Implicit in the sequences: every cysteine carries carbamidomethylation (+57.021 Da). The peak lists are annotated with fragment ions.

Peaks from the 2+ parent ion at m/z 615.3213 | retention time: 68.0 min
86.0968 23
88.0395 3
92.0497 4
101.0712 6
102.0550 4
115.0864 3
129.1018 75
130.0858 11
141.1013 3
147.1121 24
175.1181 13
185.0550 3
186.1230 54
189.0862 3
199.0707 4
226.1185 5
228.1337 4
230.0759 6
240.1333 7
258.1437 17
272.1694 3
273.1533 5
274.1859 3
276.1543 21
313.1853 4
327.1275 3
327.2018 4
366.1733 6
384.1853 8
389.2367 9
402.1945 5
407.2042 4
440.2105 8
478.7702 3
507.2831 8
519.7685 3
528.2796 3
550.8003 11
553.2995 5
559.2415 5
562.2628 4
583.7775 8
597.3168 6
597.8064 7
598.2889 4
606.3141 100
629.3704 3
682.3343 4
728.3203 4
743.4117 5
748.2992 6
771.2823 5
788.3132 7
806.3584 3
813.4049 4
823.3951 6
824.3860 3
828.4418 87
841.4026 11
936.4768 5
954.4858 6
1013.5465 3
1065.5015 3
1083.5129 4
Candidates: unassigned

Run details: Experimental condition: organism: Synechococcus; treatment: cyanophage infection. Digested with trypsin. For these measurements the instrument was Q Exactive and fragmentation was done by HCD.